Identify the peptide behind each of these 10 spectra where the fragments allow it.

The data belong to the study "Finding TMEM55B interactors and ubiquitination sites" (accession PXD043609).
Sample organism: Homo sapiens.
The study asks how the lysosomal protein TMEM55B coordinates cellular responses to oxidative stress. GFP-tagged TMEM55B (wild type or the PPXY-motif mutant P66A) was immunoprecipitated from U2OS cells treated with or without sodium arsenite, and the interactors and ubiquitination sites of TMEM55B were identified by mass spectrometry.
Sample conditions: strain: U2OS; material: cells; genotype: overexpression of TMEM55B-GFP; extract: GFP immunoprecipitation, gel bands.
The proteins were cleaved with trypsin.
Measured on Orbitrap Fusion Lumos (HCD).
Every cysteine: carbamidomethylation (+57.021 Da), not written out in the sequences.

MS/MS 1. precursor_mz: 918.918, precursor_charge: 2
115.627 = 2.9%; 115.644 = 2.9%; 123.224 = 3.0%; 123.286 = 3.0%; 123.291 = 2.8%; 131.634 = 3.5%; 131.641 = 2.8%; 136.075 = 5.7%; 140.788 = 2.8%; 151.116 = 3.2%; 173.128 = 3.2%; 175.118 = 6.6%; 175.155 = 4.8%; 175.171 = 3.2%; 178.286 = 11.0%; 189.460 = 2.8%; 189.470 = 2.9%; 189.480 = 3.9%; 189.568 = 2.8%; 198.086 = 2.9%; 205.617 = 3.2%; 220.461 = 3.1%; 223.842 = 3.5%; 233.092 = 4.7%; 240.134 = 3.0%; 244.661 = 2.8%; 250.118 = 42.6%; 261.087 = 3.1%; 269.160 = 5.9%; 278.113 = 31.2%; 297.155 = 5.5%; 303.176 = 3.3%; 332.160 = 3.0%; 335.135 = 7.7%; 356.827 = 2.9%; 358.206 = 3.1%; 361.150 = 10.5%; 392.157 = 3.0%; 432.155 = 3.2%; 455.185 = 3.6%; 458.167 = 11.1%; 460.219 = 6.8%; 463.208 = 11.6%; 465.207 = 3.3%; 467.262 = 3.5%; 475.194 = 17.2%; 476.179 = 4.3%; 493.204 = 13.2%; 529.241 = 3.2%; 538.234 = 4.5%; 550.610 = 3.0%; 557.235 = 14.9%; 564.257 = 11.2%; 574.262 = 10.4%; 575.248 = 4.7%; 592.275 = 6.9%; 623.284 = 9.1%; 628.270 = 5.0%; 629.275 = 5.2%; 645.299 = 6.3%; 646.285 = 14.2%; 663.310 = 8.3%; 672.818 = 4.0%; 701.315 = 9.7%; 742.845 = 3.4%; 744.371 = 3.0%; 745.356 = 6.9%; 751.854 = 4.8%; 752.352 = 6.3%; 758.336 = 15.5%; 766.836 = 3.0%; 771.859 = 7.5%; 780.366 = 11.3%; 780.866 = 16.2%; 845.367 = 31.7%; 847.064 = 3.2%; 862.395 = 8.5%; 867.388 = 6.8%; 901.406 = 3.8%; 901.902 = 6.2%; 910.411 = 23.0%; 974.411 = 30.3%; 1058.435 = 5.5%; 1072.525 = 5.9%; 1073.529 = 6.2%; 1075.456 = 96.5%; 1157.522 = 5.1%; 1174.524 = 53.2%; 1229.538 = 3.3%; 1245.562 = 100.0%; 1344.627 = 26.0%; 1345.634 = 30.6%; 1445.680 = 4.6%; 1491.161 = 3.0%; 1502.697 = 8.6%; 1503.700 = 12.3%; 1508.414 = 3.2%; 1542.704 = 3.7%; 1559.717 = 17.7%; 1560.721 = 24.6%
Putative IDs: no peptide assigned

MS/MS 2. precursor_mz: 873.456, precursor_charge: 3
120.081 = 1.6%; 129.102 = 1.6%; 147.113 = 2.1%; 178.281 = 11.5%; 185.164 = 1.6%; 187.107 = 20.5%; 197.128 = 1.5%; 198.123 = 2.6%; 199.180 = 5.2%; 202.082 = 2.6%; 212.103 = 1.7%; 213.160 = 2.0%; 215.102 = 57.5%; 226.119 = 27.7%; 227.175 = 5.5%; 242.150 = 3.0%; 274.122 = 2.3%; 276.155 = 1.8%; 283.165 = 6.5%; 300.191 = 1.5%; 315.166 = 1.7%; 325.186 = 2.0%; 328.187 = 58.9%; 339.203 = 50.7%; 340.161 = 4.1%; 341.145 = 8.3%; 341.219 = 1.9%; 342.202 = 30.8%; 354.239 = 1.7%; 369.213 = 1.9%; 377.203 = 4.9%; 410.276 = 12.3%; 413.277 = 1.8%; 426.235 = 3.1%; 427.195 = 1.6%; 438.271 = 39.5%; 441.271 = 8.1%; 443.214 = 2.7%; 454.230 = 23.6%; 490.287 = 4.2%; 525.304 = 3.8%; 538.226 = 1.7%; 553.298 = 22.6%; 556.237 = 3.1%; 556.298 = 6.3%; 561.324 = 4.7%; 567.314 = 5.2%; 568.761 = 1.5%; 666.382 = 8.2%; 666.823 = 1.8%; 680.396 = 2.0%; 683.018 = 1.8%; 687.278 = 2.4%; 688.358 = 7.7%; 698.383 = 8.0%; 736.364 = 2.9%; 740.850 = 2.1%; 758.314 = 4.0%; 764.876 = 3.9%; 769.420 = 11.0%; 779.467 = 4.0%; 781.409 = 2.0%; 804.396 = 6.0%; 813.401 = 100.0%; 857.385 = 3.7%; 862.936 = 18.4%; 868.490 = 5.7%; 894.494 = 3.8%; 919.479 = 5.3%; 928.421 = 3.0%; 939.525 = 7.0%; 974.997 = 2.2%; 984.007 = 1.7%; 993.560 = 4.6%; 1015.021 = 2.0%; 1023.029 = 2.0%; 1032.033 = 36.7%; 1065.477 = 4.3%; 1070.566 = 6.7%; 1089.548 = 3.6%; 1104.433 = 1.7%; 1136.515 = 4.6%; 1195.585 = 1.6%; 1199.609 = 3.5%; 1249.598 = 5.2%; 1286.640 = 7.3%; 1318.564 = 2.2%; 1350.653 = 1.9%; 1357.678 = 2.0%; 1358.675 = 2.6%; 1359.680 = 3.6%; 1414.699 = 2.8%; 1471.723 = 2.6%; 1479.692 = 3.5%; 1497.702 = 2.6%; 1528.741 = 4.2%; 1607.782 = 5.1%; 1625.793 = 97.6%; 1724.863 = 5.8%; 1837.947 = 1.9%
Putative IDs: not identified

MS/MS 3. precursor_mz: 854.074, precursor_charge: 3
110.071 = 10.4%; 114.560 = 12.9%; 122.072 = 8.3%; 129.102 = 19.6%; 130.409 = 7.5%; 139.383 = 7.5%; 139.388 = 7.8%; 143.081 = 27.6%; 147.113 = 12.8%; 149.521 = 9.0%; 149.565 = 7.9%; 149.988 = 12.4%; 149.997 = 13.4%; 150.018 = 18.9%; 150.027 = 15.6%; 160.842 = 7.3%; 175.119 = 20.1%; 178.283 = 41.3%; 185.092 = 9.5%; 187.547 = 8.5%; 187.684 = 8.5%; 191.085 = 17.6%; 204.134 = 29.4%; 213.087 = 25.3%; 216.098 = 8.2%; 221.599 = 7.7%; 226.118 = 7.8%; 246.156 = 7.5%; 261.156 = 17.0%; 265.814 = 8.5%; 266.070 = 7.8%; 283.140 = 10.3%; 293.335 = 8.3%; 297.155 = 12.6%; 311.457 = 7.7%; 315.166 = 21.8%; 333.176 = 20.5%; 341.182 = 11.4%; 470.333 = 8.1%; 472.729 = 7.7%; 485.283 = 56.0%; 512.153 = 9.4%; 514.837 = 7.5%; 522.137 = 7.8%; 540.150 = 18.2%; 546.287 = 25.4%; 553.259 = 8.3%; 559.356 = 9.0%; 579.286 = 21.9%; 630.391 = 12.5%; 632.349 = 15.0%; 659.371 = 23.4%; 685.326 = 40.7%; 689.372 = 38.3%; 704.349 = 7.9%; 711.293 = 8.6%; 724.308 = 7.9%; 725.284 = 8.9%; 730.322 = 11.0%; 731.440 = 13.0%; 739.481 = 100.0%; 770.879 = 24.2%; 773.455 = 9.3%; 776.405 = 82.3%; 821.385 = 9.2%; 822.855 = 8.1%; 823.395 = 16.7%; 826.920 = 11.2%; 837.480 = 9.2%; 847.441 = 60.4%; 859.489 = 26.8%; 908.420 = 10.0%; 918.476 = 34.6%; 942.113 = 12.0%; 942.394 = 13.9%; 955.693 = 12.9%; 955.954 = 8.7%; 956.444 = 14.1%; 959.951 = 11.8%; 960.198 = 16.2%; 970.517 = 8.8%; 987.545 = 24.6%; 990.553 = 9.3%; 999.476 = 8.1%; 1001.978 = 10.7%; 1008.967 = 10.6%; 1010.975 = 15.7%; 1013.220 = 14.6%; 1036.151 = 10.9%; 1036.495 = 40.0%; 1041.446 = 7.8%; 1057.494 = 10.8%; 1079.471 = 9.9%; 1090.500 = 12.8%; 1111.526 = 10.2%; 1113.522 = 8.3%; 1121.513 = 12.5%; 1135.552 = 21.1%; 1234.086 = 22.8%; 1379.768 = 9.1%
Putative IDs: no peptide assigned

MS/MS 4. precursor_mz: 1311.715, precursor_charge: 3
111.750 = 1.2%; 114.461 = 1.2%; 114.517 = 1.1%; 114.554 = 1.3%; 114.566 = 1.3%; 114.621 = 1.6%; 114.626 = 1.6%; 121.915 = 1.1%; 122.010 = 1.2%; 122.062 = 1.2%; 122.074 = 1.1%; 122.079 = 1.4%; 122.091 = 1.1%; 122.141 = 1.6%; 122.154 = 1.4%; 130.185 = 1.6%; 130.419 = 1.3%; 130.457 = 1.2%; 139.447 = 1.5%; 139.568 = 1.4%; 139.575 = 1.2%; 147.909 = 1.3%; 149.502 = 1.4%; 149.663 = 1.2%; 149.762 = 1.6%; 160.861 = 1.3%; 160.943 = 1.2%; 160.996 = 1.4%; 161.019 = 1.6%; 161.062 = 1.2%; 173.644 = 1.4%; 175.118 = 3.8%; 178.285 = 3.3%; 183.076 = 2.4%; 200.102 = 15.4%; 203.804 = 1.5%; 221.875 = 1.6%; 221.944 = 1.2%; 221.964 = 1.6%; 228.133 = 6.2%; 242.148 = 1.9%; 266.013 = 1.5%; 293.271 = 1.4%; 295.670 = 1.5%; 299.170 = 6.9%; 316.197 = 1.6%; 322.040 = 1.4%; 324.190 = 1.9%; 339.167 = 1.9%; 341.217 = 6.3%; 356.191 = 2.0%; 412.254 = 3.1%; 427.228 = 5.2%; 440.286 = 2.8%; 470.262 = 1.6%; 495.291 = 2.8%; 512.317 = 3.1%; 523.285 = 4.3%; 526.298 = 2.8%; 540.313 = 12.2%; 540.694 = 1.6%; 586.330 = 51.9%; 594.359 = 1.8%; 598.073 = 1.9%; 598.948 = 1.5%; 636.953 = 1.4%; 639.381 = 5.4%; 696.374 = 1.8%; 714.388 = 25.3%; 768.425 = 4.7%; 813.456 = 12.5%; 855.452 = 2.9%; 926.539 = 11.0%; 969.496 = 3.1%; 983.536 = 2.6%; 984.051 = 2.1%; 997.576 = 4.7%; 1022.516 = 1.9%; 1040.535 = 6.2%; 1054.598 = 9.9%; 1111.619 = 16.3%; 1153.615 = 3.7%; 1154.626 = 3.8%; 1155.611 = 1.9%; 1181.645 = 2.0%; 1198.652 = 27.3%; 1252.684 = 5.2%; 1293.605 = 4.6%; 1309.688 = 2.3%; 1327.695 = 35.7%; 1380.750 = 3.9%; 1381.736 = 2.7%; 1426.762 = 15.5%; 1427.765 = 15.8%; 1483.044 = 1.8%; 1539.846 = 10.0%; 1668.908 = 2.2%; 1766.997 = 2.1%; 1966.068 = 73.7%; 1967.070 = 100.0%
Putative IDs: not identified

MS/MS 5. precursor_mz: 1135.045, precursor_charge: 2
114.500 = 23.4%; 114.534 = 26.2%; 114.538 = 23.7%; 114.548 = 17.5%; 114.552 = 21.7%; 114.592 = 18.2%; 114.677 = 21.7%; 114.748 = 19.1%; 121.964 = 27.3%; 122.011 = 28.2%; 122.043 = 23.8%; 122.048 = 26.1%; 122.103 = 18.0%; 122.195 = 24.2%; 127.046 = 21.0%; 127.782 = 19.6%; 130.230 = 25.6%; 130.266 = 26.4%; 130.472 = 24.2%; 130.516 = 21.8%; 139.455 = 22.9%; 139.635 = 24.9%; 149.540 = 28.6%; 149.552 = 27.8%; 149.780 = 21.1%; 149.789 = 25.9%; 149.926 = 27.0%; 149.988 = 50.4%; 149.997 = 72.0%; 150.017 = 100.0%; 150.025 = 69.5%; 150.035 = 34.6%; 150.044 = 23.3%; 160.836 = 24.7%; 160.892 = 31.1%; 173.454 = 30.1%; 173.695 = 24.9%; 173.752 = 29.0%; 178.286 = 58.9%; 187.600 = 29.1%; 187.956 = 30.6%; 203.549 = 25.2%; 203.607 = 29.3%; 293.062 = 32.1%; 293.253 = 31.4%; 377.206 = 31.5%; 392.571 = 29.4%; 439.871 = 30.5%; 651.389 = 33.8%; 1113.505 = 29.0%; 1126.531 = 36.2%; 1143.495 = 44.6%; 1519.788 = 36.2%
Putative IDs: unassigned

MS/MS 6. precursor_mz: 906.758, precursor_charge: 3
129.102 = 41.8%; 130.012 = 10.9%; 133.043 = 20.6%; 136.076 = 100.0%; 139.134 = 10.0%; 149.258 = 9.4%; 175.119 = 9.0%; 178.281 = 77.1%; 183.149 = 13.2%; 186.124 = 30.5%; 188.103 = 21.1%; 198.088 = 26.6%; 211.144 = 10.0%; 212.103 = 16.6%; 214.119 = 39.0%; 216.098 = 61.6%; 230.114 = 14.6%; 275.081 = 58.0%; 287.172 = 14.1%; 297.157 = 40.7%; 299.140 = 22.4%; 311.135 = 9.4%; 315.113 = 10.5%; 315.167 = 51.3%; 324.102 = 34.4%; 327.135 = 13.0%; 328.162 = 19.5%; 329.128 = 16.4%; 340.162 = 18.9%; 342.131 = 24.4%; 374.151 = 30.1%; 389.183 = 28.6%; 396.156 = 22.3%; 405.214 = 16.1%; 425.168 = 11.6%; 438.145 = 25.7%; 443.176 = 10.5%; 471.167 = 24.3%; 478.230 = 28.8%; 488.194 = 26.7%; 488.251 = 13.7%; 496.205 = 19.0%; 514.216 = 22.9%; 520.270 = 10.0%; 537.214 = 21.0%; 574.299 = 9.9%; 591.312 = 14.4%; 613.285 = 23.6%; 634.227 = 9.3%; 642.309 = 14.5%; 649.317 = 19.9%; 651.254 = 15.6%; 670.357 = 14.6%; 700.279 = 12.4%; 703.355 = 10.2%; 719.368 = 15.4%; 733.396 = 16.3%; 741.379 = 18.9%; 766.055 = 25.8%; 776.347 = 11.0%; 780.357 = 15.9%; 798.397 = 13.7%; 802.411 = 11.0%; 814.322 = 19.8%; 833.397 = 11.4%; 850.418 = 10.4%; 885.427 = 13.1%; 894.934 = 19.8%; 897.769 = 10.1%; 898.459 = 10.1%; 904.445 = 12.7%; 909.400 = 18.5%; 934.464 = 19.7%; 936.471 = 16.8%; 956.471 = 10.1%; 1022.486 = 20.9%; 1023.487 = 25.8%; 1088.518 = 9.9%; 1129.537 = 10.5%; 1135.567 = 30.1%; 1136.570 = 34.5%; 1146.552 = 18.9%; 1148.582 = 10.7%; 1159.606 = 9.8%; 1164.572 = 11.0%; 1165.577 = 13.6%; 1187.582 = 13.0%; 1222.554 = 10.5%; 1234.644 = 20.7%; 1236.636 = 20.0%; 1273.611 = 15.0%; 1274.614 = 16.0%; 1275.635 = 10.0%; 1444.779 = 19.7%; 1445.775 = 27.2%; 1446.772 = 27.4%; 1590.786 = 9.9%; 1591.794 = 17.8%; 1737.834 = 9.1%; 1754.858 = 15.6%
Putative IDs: no reliable match

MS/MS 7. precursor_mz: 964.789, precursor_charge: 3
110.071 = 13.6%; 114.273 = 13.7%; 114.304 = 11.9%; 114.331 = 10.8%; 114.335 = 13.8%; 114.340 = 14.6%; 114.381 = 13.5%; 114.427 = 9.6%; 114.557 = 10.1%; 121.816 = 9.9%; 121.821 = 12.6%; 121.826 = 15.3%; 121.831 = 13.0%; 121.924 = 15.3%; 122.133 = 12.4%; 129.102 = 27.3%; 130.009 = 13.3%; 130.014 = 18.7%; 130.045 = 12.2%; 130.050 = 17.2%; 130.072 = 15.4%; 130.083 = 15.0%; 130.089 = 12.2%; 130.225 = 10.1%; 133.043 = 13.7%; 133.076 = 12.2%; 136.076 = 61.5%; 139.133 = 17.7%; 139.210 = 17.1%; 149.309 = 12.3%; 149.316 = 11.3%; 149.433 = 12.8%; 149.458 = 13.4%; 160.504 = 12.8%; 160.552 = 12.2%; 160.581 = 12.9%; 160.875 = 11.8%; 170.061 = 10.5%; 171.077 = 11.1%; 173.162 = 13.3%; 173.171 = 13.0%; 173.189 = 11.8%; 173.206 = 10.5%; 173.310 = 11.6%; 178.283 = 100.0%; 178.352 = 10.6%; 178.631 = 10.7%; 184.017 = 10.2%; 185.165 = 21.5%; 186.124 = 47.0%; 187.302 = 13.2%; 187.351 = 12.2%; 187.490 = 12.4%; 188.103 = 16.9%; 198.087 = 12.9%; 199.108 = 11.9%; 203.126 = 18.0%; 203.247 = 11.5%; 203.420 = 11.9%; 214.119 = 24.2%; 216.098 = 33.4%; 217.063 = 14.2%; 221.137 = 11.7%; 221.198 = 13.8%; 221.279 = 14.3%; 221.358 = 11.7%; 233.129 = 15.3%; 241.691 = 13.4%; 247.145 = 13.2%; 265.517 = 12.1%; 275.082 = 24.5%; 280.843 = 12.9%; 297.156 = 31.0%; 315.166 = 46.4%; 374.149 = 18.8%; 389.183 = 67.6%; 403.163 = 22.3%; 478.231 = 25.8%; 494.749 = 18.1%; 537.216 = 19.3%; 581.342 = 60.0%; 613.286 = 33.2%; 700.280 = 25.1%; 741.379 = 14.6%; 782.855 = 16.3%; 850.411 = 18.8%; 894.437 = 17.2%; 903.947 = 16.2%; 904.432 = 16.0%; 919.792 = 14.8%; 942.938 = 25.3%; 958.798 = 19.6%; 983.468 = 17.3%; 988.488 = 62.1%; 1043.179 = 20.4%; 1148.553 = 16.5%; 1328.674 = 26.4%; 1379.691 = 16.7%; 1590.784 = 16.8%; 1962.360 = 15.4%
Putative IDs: no confident match

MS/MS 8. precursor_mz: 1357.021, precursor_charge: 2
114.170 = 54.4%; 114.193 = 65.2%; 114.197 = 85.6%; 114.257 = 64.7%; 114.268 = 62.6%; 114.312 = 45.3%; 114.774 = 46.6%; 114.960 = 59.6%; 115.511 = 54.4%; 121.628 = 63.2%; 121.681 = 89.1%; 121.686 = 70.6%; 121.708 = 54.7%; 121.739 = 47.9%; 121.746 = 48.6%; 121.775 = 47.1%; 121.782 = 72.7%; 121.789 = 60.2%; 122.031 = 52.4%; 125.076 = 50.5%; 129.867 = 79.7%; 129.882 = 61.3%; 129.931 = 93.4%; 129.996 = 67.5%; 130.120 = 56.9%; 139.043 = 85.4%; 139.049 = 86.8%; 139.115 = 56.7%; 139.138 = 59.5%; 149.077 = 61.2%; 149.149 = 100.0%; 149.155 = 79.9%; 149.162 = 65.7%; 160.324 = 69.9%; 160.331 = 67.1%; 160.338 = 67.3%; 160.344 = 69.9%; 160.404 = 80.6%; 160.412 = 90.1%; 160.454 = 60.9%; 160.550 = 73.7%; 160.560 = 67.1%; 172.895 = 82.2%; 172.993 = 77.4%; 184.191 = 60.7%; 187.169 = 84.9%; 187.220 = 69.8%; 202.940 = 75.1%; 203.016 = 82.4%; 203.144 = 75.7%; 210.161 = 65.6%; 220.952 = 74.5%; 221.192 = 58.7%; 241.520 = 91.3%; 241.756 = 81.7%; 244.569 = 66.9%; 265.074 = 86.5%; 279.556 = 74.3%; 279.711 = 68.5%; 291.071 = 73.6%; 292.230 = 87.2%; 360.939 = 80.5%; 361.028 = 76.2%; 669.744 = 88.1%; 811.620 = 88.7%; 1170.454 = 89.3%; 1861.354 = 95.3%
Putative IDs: unknown

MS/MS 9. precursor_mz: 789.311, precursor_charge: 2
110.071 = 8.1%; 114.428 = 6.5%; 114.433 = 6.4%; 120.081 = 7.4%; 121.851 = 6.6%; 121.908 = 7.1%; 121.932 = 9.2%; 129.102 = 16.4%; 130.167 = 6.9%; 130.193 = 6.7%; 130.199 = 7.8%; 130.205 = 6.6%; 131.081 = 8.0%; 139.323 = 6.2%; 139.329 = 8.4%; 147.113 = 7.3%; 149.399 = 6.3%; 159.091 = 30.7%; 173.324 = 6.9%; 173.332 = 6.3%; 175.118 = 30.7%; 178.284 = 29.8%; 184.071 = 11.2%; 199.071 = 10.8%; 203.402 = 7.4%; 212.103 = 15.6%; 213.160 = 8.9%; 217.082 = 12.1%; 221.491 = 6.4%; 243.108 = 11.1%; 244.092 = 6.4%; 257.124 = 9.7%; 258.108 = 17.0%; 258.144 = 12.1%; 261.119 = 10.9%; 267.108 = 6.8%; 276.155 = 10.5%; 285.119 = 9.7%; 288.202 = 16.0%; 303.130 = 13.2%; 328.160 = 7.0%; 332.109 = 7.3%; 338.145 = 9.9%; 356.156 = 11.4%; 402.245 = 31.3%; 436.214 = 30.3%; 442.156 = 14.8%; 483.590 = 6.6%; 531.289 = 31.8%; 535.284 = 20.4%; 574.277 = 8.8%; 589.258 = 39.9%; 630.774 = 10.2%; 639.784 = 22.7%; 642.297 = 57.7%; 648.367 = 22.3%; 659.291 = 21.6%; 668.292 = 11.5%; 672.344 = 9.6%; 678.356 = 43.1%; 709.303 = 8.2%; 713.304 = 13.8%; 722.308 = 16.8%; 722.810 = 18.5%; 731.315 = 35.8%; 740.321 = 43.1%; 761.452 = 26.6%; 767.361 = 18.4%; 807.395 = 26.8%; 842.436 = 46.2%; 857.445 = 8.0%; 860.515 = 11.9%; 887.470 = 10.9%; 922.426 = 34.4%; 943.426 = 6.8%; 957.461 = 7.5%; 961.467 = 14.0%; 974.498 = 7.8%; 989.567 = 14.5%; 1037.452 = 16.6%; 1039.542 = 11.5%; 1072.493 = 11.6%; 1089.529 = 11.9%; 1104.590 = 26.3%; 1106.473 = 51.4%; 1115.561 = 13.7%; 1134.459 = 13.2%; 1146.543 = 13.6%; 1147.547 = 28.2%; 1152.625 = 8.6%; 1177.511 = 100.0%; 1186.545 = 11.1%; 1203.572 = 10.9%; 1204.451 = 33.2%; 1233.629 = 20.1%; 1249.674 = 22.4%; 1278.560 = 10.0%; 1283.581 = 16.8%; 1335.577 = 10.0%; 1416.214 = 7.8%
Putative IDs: unassigned

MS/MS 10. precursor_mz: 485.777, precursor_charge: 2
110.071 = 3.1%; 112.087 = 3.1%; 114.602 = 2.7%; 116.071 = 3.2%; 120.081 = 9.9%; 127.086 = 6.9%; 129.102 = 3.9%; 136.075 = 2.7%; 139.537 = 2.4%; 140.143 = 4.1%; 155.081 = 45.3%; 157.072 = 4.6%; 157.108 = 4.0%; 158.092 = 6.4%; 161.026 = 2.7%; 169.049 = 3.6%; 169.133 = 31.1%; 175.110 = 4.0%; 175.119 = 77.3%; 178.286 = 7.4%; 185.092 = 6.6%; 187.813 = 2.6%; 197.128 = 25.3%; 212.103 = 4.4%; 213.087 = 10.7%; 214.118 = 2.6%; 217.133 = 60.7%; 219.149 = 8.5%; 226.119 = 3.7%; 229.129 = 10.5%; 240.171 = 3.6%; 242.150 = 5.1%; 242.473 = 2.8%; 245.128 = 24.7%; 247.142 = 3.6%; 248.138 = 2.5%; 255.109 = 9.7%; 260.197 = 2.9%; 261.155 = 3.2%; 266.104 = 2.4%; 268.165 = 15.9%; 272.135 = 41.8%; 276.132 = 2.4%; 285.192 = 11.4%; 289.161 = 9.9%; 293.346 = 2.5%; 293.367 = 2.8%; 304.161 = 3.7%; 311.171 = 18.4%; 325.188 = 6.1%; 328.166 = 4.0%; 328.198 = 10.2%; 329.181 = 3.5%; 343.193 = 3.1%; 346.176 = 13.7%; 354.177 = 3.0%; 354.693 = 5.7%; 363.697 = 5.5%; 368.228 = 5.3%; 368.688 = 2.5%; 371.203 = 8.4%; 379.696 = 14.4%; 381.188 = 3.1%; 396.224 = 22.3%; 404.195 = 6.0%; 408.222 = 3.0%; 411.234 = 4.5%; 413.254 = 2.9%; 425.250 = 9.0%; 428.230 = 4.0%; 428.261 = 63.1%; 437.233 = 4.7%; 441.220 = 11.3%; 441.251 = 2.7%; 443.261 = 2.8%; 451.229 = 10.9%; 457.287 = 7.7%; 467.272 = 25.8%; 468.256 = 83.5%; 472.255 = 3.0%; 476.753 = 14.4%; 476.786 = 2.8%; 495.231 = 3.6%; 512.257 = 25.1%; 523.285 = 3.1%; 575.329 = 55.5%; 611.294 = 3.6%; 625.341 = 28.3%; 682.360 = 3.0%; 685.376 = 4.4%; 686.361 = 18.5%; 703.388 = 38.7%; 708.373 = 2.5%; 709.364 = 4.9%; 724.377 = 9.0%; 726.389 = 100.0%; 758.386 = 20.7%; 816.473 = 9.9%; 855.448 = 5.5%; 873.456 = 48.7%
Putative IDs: no peptide assigned